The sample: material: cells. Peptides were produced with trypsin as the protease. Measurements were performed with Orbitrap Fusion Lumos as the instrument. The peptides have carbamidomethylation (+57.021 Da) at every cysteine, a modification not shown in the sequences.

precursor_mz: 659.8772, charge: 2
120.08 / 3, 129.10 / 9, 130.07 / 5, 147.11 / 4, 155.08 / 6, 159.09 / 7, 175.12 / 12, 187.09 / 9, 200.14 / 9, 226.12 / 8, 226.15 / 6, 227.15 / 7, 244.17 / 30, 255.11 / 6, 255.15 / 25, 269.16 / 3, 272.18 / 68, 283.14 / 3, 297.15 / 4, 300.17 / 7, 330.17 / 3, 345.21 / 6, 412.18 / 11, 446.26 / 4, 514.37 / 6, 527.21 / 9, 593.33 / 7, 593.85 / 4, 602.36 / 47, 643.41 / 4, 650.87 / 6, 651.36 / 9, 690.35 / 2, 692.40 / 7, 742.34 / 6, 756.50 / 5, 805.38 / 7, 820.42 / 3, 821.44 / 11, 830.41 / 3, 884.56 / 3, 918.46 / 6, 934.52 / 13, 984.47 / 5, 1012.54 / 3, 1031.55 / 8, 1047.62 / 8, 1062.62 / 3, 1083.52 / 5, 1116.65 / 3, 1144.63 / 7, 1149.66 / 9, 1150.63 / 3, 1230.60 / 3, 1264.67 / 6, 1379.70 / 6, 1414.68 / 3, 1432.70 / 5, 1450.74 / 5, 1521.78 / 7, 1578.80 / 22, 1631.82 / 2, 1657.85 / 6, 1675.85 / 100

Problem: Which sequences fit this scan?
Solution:
- DRYQIELLLR, confident

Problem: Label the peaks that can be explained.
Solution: 175.12 is y1 | 514.37 is y4 | 643.41 is y5 | 756.50 is y6 | 884.56 is y7 | 1047.62 is y8 | 602.36 is y9(2+) | 805.38 is b6 | 918.46 is b7 | 1031.55 is b8 | 1144.63 is b9 | 593.85 is y9-17(2+) | 255.11 is b2-17 | 1116.65 is a9 | 650.87 is parent-18(2+) | 651.36 is parent-17(2+)

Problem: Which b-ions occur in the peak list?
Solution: b6, b7, b8 and b9.

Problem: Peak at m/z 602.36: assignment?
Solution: mz=602.36; ion=y9(2+); description=the last 9 residues (RYQIELLLR), charge 2+